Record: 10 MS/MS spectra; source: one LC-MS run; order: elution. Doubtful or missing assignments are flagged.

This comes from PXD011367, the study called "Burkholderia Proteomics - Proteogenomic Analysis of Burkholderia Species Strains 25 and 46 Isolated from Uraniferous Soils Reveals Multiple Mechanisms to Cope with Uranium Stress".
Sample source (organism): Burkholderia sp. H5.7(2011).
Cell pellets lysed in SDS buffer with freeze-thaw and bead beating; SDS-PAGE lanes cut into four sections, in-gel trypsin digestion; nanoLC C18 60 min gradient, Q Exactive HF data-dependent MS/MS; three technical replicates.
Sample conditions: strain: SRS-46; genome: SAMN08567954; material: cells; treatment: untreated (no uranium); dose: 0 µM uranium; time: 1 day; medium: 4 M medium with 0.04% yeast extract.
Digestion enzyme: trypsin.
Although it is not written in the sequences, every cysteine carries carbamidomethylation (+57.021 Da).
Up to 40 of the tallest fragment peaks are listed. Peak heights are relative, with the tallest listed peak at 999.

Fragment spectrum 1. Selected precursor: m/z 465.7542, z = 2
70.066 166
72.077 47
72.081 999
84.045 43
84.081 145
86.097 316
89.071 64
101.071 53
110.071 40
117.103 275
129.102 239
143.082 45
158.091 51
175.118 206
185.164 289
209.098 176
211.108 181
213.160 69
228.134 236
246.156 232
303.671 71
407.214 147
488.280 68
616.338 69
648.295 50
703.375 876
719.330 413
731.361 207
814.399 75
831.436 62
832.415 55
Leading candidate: VQSQLEAR (99%)
Explained intensity: 61%; Bonds covered: 6 of 7
Fragment annotation: 72.081 [immonium V], 84.045 [immonium E-H2O], 86.097 [immonium L/I], 101.071 [immonium Q], 158.091 [y1-NH3], 175.118 [y1], 211.108 [b2-NH3], 228.134 [b2], 246.156 [y2], 407.214 [y7-H2O++], 488.280 [y4], 616.338 [y5], 703.375 [y6], 814.399 [y7-NH3], 831.436 [y7]

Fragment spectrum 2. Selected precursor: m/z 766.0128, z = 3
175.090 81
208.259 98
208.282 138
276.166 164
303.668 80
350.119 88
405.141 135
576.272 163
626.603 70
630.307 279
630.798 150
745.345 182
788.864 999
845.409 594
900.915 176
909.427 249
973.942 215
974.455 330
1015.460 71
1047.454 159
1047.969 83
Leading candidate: AMM[Oxidation]EQLSTEPVTDRDGNETR (75%); else AM[Oxidation]MEQLSTEPVTDRDGNETR (15%)
The peaks do not settle the modification site.
Fragment annotation (first sequence): 175.090 [a2], 276.166 [y2], 350.119 [b3], 405.141 [int. M[Oxidation]EQ], 576.272 [y5], 630.307 [y11++], 745.345 [y13++], 788.864 [y14++], 845.409 [y15++], 900.915 [y16-NH3++], 909.427 [y16++], 973.942 [y17++], 1047.454 [y18++]

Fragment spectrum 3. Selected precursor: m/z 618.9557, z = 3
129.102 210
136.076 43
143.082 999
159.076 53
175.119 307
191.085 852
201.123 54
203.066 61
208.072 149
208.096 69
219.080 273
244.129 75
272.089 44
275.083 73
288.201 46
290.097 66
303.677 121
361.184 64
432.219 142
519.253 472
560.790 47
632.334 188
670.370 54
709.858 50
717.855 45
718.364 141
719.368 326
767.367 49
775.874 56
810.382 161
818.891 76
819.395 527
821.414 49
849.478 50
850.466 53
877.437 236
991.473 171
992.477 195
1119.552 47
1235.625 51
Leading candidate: SMSDSLDKNGTSLSAADR (99%)
Explained intensity: 72%; Bonds covered: 10 of 17
Fragment annotation: 143.082 [int. AA], 159.076 [int. GT], 175.119 [y1], 191.085 [a2], 201.123 [int. SL], 203.066 [int. SD], 219.080 [b2], 244.129 [int. DK], 272.089 [int. SDS-H2O], 290.097 [int. SDS], 361.184 [y3], 432.219 [y4], 519.253 [y5], 632.334 [y6], 717.855 [y14++], 719.368 [y7], 810.382 [y16-NH3++], 818.891 [y16++], 877.437 [y9], 991.473 [y10], 992.477 [y10 13C]

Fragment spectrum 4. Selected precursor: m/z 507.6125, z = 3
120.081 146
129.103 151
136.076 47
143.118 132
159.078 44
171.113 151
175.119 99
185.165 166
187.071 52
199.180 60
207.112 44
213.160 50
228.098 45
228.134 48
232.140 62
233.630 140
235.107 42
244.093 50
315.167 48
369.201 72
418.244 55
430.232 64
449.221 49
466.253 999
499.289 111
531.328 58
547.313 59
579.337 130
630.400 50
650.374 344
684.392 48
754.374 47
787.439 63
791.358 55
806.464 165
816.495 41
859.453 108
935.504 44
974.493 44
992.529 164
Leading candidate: LGSTGLGEGVAIPHGR (99%)
Explained intensity: 63%; Bonds covered: 10 of 15
Fragment annotation: 143.118 [a2], 159.078 [int. TG], 171.113 [b2], 175.119 [y1], 187.071 [int. GE], 228.134 [int. GLG], 232.140 [y2], 233.630 [y4++], 244.093 [int. GEG], 369.201 [y3], 466.253 [y4], 579.337 [y5], 650.374 [y6], 754.374 [b9-H2O], 806.464 [y8], 935.504 [y9], 992.529 [y10]

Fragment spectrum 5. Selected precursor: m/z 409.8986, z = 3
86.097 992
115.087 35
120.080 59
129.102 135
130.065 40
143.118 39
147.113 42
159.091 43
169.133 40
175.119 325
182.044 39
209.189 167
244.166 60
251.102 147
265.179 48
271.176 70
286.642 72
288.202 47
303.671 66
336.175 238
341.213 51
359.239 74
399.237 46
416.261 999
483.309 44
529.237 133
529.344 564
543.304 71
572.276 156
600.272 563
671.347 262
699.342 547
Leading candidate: AADRDAVLGALR (99%)
Explained intensity: 79%; Bonds covered: 8 of 11
Fragment annotation: 86.097 [immonium L/I], 115.087 [a2], 175.119 [y1], 265.179 [y5++], 271.176 [y2-NH3], 288.202 [y2], 359.239 [y3], 399.237 [y4-NH3], 416.261 [y4], 529.237 [b5], 529.344 [y5], 543.304 [y10++], 572.276 [a6], 600.272 [b6], 671.347 [a7], 699.342 [b7]

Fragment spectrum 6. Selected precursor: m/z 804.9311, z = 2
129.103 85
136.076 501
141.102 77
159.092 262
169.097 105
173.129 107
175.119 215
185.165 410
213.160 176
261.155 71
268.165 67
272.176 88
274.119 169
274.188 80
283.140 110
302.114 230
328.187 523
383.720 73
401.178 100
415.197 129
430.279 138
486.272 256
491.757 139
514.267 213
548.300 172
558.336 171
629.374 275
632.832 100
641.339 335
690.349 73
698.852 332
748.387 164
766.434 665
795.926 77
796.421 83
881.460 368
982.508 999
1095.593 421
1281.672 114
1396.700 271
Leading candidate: IVDWLTDHAQGVVR (99%)
Explained intensity: 85%; Bonds covered: 12 of 13
Fragment annotation: 159.092 [immonium W], 175.119 [y1], 185.165 [a2], 213.160 [b2], 274.119 [int. DW-CO], 274.188 [y2], 302.114 [int. DW], 328.187 [b3], 383.720 [y7++], 415.197 [int. DWL], 430.279 [y4], 486.272 [a4], 491.757 [y9++], 514.267 [b4], 548.300 [y10++], 558.336 [y5], 629.374 [y6], 632.832 [y11-NH3++], 641.339 [y11++], 698.852 [y12++], 748.387 [y13++], 766.434 [y7], 795.926 [prec-H2O++], 796.421 [prec-NH3++], 881.460 [y8], 982.508 [y9], 1095.593 [y10], 1281.672 [y11], 1396.700 [y12]

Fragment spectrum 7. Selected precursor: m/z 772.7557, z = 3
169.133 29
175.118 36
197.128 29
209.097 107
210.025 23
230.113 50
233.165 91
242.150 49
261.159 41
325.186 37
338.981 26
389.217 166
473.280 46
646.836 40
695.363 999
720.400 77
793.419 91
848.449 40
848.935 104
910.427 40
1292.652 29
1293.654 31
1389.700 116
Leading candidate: FLQLTQPVPPTLAHNADAVQR (90%)
Explained intensity: 80%; Bonds covered: 7 of 20
Fragment annotation: 169.133 [int. PV-CO], 175.118 [y1], 197.128 [int. PV], 230.113 [int. TQ], 233.165 [a2], 242.150 [int. LQ], 261.159 [b2], 325.186 [int. QPV], 389.217 [b3], 473.280 [y4], 646.836 [y12++], 695.363 [y13++], 793.419 [y15++], 848.449 [y16-H2O++], 848.935 [y16-NH3++]

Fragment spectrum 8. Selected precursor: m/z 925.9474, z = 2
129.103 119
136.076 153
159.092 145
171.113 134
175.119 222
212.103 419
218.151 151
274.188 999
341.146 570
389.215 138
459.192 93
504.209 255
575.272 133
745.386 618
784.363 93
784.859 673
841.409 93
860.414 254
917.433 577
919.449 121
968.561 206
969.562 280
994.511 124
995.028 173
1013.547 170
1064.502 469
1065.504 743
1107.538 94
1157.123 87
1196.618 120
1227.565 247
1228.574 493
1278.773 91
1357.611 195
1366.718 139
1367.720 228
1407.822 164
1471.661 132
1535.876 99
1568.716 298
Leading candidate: IGLPNEYFGDGLADDVR (99%)
Explained intensity: 45%; Bonds covered: 10 of 16
Fragment annotation: 136.076 [immonium Y], 171.113 [b2], 175.119 [y1], 274.188 [y2], 341.146 [int. PNE], 389.215 [y3], 504.209 [int. PNEY], 745.386 [y7], 784.363 [y14++], 860.414 [y8], 917.433 [y9], 1064.502 [y10], 1227.565 [y11]

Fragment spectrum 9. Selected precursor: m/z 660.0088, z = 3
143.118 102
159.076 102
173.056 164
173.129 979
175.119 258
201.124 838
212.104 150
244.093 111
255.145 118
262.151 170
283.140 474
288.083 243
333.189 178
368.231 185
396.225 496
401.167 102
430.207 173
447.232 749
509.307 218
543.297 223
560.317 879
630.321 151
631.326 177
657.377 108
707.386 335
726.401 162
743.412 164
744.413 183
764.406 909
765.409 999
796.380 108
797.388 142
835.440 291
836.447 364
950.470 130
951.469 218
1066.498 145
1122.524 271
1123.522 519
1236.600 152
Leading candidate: TVFPGGALIGDDAGFLNASR (99%)
Explained intensity: 69%; Bonds covered: 13 of 19
Fragment annotation: 159.076 [int. AS], 173.056 [int. GD], 173.129 [a2], 175.119 [y1], 201.124 [b2], 212.104 [int. PGG], 244.093 [int. DAG], 262.151 [y2], 283.140 [int. PGGA], 288.083 [int. GDD], 333.189 [y3], 396.225 [int. PGGAL], 401.167 [int. IGDD], 430.207 [y4-NH3], 447.232 [y4], 509.307 [int. PGGALI], 560.317 [y5], 630.321 [b7], 707.386 [y6], 743.412 [b8], 764.406 [y7], 835.440 [y8], 950.470 [y9], 1122.524 [y11]

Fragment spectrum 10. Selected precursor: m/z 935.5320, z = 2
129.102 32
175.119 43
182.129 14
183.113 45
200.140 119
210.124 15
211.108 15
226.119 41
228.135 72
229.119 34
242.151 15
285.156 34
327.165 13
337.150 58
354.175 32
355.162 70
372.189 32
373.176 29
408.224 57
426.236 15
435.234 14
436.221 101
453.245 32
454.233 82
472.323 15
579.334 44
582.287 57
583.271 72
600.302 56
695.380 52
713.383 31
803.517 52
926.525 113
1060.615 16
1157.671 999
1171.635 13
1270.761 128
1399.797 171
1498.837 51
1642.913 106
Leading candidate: QVGSVEIPQEAFLAILR (99%)
Explained intensity: 85%; Bonds covered: 10 of 16
Fragment annotation: 175.119 [y1], 200.140 [a2], 210.124 [b2-H2O], 211.108 [b2-NH3], 226.119 [int. PQ], 228.135 [b2], 229.119 [int. VE], 285.156 [b3], 354.175 [b4-H2O], 355.162 [b4-NH3], 372.189 [b4], 453.245 [b5-H2O], 454.233 [b5-NH3], 472.323 [y4], 579.334 [y10++], 582.287 [b6-H2O], 583.271 [b6-NH3], 600.302 [b6], 695.380 [b7-H2O], 713.383 [b7], 803.517 [y7], 926.525 [prec-H2O++], 1060.615 [y9], 1157.671 [y10], 1270.761 [y11], 1399.797 [y12], 1642.913 [y15]